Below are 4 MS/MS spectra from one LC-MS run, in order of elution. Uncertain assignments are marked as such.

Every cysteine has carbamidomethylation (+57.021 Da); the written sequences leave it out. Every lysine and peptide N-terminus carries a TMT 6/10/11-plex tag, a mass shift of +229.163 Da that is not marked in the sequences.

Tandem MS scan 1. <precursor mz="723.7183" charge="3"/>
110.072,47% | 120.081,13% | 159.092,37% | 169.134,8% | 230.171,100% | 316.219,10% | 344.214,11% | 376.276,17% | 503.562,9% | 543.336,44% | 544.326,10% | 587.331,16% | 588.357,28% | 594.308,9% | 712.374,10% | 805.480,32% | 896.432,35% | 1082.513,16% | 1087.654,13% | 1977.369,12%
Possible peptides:
- NYSSGTGWPVFRPDK (fairly high)
Explained intensity: 65%
Order taken from the database: Y2-S3, S4-G7, P9-R12, P13-D14
Interpreted peaks: 120.08 is imm. F, 159.09 is imm. W, 230.17 is intact tag, 316.22 is a1, 344.21 is b1, 376.28 is y1, 544.33 is y7(2+), 588.36 is y3, 594.31 is b3, 712.37 is PVFRPD internal, 896.43 is b7, 1082.51 is b8, 1087.65 is y7

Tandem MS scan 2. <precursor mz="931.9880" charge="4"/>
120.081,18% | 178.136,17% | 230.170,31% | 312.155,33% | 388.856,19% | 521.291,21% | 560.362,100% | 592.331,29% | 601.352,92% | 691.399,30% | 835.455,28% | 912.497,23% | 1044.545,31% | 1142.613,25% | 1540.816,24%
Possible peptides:
- FSGAVSGLSDMGPGTSFKPIIGDSSVNPASVQR as its M+1 isotope (low)
Interpreted peaks: 120.08 is imm. F, 230.17 is intact tag, 521.29 is b3, 592.33 is b4, 691.40 is b5, 835.46 is b7, 1044.55 is y10

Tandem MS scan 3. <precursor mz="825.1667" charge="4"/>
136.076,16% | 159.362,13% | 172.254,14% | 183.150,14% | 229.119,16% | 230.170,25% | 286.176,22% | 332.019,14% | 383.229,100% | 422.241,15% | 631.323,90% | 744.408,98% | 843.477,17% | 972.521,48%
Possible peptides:
- SGDAAIVEMVPGKPMCVESFSTYPPLG (low)
Interpreted peaks: 136.08 is imm. Y, 229.12 is VE internal, 230.17 is intact tag, 286.18 is y3, 383.23 is y4, 631.32 is b5, 744.41 is b6, 843.48 is b7, 972.52 is b8

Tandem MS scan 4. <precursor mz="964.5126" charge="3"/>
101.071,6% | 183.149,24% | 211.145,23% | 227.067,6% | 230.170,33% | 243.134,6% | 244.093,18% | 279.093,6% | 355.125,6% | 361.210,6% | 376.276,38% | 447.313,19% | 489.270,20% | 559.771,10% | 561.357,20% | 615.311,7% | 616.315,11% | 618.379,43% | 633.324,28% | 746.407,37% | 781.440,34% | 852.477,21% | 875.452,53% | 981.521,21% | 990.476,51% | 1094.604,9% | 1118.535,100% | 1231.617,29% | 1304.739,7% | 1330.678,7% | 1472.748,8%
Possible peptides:
- MQGSLEDQIVAANPLLEAYGNAK as its M+1 isotope (fairly high)
Explained intensity: 96%
Order taken from the database: G3-S4, P14-L15
Interpreted peaks: 101.07 is imm. Q, 183.15 is PL-28 internal, 211.15 is PL internal, 230.17 is intact tag, 243.13 is LE internal, 244.09 is DQ internal, 361.21 is b1, 376.28 is y1, 447.31 is y2, 489.27 is b2, 561.36 is y3, 615.31 is b4-18, 616.32 is b4-18+i, 618.38 is y4, 633.32 is b4, 746.41 is b5, 781.44 is y5, 852.48 is y6, 875.45 is b6, 981.52 is y7, 990.48 is b7, 1094.60 is y8, 1118.54 is b8, 1231.62 is b9, 1304.74 is y10, 1330.68 is b10, 1472.75 is b12

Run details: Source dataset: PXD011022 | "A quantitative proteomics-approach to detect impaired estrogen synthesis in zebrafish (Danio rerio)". Biological source: Danio rerio. The sample: material: liver; time: 21 days exposure. Digestion was done with trypsin. Spectra were acquired on Q Exactive.